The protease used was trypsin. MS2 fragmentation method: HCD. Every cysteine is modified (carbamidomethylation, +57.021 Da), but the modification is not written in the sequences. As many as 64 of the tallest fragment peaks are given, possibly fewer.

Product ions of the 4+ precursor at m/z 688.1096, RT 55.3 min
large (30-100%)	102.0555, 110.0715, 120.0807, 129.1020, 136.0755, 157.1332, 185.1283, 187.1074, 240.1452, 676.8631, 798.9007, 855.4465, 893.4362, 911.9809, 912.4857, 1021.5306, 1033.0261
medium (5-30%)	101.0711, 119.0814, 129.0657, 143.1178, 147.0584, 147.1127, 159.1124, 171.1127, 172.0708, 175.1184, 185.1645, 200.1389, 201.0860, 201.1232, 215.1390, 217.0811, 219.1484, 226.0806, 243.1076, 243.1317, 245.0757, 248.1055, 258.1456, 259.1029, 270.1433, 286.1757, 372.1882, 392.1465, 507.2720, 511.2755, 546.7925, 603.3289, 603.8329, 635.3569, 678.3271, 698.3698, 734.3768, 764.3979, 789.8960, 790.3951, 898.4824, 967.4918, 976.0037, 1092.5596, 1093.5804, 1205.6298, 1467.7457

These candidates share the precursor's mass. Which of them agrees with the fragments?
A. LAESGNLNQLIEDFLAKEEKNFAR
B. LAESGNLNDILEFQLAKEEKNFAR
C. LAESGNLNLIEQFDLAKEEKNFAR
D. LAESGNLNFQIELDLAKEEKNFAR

Option: A; peptide: LAESGNLNQLIEDFLAKEEKNFAR. b and y ion matches: 19 for A, 13 for B, 16 for C and 13 for D.

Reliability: secure
Peak identities: y(14)^2+ at 855.4465, y(13)^2+ at 798.9007, b(2) at 185.1283, a(2) at 157.1332, F immonium at 120.0807, y(15)^2+ isotope at 912.4857, y(11)^2+ at 676.8631, E immonium at 102.0555, y(15)^2+ at 911.9809, y(8) at 1021.5306, y(17)^2+ at 1033.0261, y(7) at 893.4362, y(12)^2+ at 734.3768, y(1) at 175.1184, internal NQ at 243.1076, y(9) at 1092.5596, Q immonium at 101.0711, internal ED at 245.0757, y(13)-NH3^2+ at 790.3951, y(6) at 764.3979, y(9)^2+ at 546.7925, y(16)^2+ at 976.0037, y(13)-H2O^2+ at 789.8960, y(16)-NH3^2+ at 967.4918, y(8)^2+ at 511.2755, internal GN at 172.0708, internal AE at 201.0860, internal ES at 217.0811, internal AK at 200.1389, y(5) at 635.3569, y(10)^2+ isotope at 603.8329, y(10)^2+ at 603.3289, internal IE-CO at 215.1390, a(3) at 286.1757, internal SGN at 259.1029, y(12) at 1467.7457, internal IE at 243.1317, y(10) at 1205.6298, y(4) at 507.2720